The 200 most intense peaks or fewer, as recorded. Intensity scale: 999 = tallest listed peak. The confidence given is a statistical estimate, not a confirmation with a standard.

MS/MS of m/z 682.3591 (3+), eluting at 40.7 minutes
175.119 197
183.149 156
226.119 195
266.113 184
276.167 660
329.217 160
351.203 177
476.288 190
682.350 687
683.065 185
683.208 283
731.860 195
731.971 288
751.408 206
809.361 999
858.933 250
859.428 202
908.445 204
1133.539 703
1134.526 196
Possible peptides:
#1 KLSPPFK(gg)PQVTSETDTR (85%)
Theoretical neutral mass: 2044.0589 Da
Mass error: -1.7 ppm
Matched intensity: 57%
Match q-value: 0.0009
Observed mass: 2044.055 Da
Residues the ladder does not order: K1-S3, P4-K7, P8-Q9, T11-D15
Fragment ions: y1 (175.119), y2 (276.167), y7 (809.361), y8 (908.445), y10 (1133.539), y14^2+ (858.933), b3 (329.217), internal PQ (226.119), y14^2+ iso1 (859.428)

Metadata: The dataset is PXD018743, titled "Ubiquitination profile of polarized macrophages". The origin of the sample is Mus musculus. Recorded for this sample: material: macrophages; treatment: vehicle (PBS); extract: K-ε-GG ubiquitin remnant peptide enrichment. The digesting enzyme was trypsin. The fragmentation method was HCD, and the measurements were made on Q Exactive.